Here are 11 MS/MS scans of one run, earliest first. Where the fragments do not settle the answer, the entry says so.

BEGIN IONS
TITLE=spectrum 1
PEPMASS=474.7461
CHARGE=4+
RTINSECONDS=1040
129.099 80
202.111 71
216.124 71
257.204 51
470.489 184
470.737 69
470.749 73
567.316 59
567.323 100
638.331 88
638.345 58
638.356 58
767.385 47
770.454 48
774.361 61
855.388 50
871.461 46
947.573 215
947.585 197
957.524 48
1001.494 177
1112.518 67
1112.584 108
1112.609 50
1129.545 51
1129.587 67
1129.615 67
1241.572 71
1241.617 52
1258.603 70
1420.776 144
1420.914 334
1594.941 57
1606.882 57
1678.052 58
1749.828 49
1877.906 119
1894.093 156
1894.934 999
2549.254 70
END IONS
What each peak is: y4+ = 567.316, y5+ +A = 638.356, y6+ +E = 767.385, b8+ = 1001.494, b9+ +Q = 1129.587, b10+ +E = 1258.603, b14+ = 1749.828, y1-H2O+ = 129.099, b9-NH3+ = 1112.518, b10-NH3+ = 1241.572, prec-NH3++++ = 470.489, prec-NH3++++ isotope = 470.737
Candidate peptides:
#1 KEDIERMVQEAEKYK 90%
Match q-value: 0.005
Source protein: Heat shock cognate 71 kDa protein (HSPA8, P11142)
Stretches of unproven order: K1-V8, E12-Y14

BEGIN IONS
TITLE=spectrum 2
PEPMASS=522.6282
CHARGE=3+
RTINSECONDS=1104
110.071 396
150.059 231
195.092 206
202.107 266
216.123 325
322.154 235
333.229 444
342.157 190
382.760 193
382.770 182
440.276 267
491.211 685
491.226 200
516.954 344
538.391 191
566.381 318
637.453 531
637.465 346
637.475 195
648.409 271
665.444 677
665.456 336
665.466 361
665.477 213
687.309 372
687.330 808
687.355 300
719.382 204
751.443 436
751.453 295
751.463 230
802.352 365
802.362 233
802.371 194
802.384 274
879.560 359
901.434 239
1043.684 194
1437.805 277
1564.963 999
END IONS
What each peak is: y1+ +M = 150.059, y4+ +HGF = 491.211, y6+ +PV = 687.330, y7+ +D = 802.352, y8+ +V = 901.434, y13+ = 1437.805, y13++ = 719.382, b5+ = 566.381, b6+ +V = 665.444, b6++ = 333.229, b7++ +V = 382.760, b8+ +D = 879.560, b8++ = 440.276, b6-NH3+ = 648.409, a5+ = 538.391, a6+ = 637.453, prec-NH3+++ = 516.954, internal-HG = 195.092, internal-HGF = 342.157, Imm-H = 110.071
Candidate peptides:
#1 KPRAIVVDPVHGFM 99%
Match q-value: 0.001
Source protein: Low-density lipoprotein receptor (LDLR, P01130)
Stretches of unproven order: P2-I5, P9-V10, H11-F13

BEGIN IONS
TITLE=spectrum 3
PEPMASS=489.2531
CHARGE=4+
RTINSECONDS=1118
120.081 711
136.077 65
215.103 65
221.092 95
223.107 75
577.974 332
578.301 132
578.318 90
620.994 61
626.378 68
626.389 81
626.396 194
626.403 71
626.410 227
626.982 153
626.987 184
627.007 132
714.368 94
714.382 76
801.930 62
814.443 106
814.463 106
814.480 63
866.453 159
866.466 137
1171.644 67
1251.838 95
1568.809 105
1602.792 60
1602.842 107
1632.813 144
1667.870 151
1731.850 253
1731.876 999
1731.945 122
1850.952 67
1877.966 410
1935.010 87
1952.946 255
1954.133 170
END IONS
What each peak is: y2+ +FG = 223.107, b2+ +VD = 215.103, b13+ = 1602.842, b13++ = 801.930, b14+ +E = 1731.876, b14++ = 866.453, b14+++ = 577.974, b15+++ +F = 626.987, b14-CH4SO+ = 1667.870, Imm-F = 120.081, b14+++ isotope = 578.301, b14+++ isotope = 578.318
Candidate peptides:
#1 VDM(ox)AKKETVWRLEEFG 85%
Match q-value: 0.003
Source protein: HLA class II histocompatibility antigen, DR alpha chain (HLA-DRA, P01903)
Stretches of unproven order: V1-D2, M3-E13

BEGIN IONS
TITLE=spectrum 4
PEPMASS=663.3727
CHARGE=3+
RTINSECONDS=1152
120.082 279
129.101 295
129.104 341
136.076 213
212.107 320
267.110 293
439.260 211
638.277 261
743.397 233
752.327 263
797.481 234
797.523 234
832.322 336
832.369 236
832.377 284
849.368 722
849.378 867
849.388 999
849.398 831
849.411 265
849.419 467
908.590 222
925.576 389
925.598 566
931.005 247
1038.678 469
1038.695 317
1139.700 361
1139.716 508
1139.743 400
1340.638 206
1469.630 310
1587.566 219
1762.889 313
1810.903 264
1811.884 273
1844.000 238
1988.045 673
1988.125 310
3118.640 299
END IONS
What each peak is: y5+ = 638.277, y6+ +N = 752.327, y7+ +P = 849.388, b8+ = 925.576, b9+ +L = 1038.678, b10+ +T = 1139.716, y7-NH3+ = 832.369, y13-H2O++ = 743.397, Imm-Y = 136.076
Candidate peptides:
#1 KSIRVILDLTPNYRGEN 90%
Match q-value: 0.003
Source protein: Amino acid transporter heavy chain SLC3A2 (SLC3A2, P08195)
Stretches of unproven order: K1-D8, Y13-N17

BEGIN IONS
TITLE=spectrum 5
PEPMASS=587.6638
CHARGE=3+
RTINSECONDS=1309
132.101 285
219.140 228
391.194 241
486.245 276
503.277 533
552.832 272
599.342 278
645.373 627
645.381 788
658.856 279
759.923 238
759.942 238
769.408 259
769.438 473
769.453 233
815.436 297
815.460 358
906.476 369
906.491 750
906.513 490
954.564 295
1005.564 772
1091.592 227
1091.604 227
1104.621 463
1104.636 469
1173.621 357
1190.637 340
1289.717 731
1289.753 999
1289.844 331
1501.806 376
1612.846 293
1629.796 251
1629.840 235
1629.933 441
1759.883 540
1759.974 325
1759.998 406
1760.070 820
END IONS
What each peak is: y1+ +L = 132.101, y8+ = 906.513, b9+ = 954.564, b10+ +H = 1091.604, b11+ +V = 1190.637, b12+ +V = 1289.753, b12++ = 645.373, b14+ +PD = 1501.806, b15+ +Q = 1629.840, b15++ = 815.436, b11-NH3+ = 1173.621, b15-NH3+ = 1612.846
Candidate peptides:
#1 GKPPQYIAVHVVPDQL 90%
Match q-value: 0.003
Source protein: Macrophage migration inhibitory factor (MIF, P14174)
Stretches of unproven order: G1-A8, P13-D14

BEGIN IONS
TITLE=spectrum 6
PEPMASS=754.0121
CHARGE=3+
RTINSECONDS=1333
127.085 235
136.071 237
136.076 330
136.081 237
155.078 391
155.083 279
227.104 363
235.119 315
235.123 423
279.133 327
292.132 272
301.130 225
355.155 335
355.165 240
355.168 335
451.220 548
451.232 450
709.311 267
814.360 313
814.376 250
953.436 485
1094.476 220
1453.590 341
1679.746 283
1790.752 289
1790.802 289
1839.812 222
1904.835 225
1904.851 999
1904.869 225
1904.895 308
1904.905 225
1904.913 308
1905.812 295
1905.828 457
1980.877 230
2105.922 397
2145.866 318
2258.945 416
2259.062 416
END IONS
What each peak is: y2+ +YP = 279.133, y14+ = 1679.746, y16+ +PE = 1905.828, y16++ = 953.436, y18+ +AE = 2105.922, b2+ +GP = 155.083, b4+ +AE = 355.165, y15-H2O+ = 1790.802, a2+ = 127.085, Imm-Y = 136.076
Candidate peptides:
#1 GPAEPELEEELEADHTPHYP 60%

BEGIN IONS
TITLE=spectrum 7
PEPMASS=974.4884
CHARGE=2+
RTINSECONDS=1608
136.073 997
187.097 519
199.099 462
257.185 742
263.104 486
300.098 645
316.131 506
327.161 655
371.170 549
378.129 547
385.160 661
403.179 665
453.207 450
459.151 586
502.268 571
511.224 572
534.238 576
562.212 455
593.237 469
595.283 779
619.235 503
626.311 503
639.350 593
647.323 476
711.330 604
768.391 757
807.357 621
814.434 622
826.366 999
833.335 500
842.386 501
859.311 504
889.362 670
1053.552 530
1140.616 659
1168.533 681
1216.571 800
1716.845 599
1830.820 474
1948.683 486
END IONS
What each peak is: b4+ = 403.179, b5+ +V = 502.268, b8+ +KPS = 814.434, b12+ = 1140.616, b18+ = 1830.820, b4-H2O+ = 385.160, b13-H2O++ = 626.311
Candidate peptides:
#1 STVDVKPSPSAAEADFDIV 90%
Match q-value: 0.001
Source protein: Tax1-binding protein 1 (TAX1BP1, Q86VP1)
Stretches of unproven order: S1-D4, K6-S8, P9-A12, E13-I18

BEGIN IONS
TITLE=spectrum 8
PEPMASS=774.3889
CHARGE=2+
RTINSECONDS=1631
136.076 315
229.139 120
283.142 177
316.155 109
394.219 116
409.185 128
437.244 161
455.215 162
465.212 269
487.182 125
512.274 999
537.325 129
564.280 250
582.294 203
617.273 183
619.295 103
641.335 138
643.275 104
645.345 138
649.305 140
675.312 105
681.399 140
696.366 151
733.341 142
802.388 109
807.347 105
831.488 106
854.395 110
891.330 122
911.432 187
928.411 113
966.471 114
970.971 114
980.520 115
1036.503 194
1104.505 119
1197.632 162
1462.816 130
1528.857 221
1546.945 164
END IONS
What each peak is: y5+ = 512.274, y9+ = 966.471, b6+ = 582.294, b10+ = 1036.503, b5-H2O+ = 465.212, b6-H2O+ = 564.280, internal-PNA = 283.142, internal-EIPP = 437.244, internal-PDEI = 455.215
Candidate peptides:
#1 EPNAAVPDEIPPLEG 60%

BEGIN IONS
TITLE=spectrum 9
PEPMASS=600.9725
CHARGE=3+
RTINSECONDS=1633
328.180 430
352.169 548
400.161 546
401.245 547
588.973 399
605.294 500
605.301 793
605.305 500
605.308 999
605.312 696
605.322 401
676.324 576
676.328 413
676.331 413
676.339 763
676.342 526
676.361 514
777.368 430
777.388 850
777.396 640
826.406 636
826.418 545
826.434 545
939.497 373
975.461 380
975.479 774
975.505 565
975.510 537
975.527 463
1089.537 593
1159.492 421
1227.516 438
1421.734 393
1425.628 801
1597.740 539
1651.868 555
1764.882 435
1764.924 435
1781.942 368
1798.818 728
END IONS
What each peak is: y5+ = 605.305, y6+ +A = 676.342, y7+ +T = 777.388, y9+ +PT = 975.479, b3+ +IVD = 328.180, b7+ = 826.406
Candidate peptides:
#1 IVDVHFDPTTAFRAPD 90%
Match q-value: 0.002
Source protein: Agrin (AGRN, O00468)
Stretches of unproven order: I1-D3, V4-D7, P8-T9, F12-D16

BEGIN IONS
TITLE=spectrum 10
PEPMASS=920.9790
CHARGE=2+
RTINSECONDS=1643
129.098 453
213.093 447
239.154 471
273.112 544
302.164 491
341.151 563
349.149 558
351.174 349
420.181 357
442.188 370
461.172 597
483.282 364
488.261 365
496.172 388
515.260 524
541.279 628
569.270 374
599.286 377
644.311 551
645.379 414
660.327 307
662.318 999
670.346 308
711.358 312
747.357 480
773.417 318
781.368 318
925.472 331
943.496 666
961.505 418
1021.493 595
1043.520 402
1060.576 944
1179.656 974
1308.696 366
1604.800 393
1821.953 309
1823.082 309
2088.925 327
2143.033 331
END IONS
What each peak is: y11+ = 1179.656, y12+ +E = 1308.696, y13++ +L = 711.358, b3+ +FSN = 349.149, b4+ +A = 420.181, b6+ +LE = 662.318, b9+ +PDF = 1021.493, y3-H2O+ = 302.164, b5-H2O+ = 515.260, b6-H2O+ = 644.311, b15-H2O+ = 1604.800
Candidate peptides:
#1 FSNALEPDFKATSITVT 90%
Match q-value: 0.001
Source protein: Dystroglycan 1 (DAG1, Q14118)
Stretches of unproven order: F1-N3, P7-F9, K10-T17

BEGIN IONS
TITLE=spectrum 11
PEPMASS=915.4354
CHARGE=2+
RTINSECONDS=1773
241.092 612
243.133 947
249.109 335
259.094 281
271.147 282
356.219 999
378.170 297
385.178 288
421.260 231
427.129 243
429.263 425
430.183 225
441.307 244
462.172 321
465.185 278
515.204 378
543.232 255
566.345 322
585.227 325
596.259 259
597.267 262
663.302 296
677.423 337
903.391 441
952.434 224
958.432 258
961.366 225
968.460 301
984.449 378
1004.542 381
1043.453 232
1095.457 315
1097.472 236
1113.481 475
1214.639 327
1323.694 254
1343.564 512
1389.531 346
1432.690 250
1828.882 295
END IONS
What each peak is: y2+ +TE = 249.109, b2+ +IE = 243.133, b3+ +I = 356.219, b5+ +IP = 566.345, b11+ = 1323.694, y11-H2O+ = 1343.564
Candidate peptides:
#1 IEIIPIQEEEEEETE 90%
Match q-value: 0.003
Source protein: B-lymphocyte antigen CD20 (MS4A1, P11836)
Stretches of unproven order: I1-E2, I4-P5, I6-E11, T14-E15

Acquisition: Organism: Homo sapiens. No digest: the peptides were measured without adding a protease. Instrument: TripleTOF 5600.